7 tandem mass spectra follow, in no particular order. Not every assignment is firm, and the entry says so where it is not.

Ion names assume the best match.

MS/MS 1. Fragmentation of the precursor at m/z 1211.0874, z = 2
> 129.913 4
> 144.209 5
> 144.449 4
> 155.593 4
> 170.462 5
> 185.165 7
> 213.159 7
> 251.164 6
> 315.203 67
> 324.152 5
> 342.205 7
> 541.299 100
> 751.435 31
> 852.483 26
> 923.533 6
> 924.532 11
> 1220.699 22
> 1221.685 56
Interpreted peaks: y3 +PAK 315.203, y5 +PE 541.299, y7 +PI 751.435, y8 +T 852.483, y9 +A 923.533, y12 +PTV 1220.699, b2 +LV 213.159, b3 +E 342.205, a2 185.165
Proposed sequence: LVEEQNDDEEPTVATPIPEPAK, very likely

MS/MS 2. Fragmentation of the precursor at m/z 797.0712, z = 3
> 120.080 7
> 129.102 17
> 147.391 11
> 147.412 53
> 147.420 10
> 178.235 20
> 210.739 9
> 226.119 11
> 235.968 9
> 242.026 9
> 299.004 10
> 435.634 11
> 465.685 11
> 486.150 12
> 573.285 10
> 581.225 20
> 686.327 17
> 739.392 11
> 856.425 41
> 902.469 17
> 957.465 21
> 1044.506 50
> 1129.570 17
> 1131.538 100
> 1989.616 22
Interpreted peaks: y6 686.327, y8 +GL 856.425, y9 +T 957.465, y10 +S 1044.506, y11 +S 1131.538, b6 739.392, b7 +Y 902.469, b10++ +AAT 573.285
Proposed sequence: [Carbamyl]-VLKPEEYAATISSTGLSETHGR, long shot

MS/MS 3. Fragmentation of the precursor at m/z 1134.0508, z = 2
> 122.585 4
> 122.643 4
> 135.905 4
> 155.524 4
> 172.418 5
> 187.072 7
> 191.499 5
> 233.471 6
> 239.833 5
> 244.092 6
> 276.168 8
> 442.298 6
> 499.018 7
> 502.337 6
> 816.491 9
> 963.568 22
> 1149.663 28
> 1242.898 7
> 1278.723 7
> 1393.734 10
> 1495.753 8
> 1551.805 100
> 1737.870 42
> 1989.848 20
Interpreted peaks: y2 +TR 276.168, y4 +LI 502.337, y7 +NSI 816.491, y8 +F 963.568, y10 +SV 1149.663, y11 +E 1278.723, y12 +D 1393.734, y14 +GT 1551.805, y15 +W 1737.870, internal GE 187.072, internal GEG 244.092
Proposed sequence: SAGEGQWGTDESVFNSILITR, very likely

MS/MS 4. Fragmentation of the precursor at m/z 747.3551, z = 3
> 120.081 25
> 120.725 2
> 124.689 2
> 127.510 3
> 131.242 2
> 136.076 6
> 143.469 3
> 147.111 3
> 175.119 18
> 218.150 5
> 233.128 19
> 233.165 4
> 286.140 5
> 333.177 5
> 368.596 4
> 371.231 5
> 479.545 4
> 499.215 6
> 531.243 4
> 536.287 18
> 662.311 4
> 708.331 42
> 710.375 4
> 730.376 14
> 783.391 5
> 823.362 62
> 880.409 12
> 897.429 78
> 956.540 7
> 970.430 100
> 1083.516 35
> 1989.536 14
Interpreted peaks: none
Proposed sequence: not identified

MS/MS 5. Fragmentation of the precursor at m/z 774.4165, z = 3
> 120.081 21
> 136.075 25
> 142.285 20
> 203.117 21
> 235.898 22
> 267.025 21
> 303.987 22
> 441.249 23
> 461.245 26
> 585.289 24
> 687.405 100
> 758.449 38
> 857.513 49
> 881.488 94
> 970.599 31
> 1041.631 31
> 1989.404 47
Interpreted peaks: y7 687.405, y8 +A 758.449, y9 +V 857.513, y10 +L 970.599, y11 +A 1041.631
Proposed sequence: GHC[Carbamidomethyl]LIVN[Deamidated]GLDAQALVAPVSISGK via the M+1 peak, toss-up

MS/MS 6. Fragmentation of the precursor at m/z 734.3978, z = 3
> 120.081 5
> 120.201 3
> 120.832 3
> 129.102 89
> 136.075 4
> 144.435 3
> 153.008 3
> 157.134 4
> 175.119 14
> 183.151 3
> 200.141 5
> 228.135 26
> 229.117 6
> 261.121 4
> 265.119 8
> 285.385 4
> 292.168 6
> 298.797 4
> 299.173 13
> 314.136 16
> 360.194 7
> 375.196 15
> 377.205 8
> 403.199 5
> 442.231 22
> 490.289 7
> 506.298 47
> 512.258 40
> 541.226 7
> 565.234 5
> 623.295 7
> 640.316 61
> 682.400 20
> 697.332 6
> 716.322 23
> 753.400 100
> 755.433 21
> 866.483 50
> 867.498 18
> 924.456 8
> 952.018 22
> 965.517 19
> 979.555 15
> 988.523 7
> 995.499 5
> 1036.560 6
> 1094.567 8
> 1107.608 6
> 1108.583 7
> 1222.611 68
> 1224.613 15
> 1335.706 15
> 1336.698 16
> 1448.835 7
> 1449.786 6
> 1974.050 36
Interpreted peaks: y1 +R 175.119, y3 +AE 375.196, y4 +H 512.258, y5 +Q 640.316, y6 +L 753.400, y6++ 377.205, y7 +L 866.483, y8 +L 979.555, y8++ 490.289, y17++ 952.018, y18 +A 1974.050, b2 +[Carbamyl]-AL 228.135, b3 +A 299.173, b6 +NLR 682.400, b9 +PAD 965.517, b10 +A 1036.560, b11 +A 1107.608, b12 +D 1222.611, b13 +L 1335.706, y5-NH3 623.295, a2 200.141, internal DL 229.117, internal PADAAD 541.226, b13 isotope 1336.698
Proposed sequence: [Carbamyl]-ALANLRPADAADLLLQHAER, likely

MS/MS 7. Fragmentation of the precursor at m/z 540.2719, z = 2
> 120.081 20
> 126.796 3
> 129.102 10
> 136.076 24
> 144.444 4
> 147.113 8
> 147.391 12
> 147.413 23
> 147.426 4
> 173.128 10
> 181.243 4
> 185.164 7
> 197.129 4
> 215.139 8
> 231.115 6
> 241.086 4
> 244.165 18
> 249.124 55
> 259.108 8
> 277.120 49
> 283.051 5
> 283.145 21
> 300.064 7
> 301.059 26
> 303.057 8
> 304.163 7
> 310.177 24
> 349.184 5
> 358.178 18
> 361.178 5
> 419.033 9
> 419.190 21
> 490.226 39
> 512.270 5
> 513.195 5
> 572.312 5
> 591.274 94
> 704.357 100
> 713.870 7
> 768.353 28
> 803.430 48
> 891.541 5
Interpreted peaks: y2 +RE 304.163, y3 +N[Deamidated] 419.190, y4 +A 490.226, y5 +T 591.274, y6 +L 704.357, y7 +V 803.430, b2 +EF 277.120, b2-H2O 259.108, b3-H2O 358.178, b5-H2O 572.312, a2 249.124, internal LT-H2O 197.129, internal LT 215.139, imm(F) 120.081
Proposed sequence: EFVLTAN[Deamidated]RE, near certain

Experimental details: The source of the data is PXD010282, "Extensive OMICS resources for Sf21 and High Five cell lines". Organisms in this study: Spodoptera frugiperda and Trichoplusia ni. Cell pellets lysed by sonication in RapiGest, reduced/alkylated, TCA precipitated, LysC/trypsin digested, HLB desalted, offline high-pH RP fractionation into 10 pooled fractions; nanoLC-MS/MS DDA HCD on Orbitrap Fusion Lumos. Proteolysis: trypsin. Processing: isotope clusters collapsed and converted to charge 1; other peaks left as measured.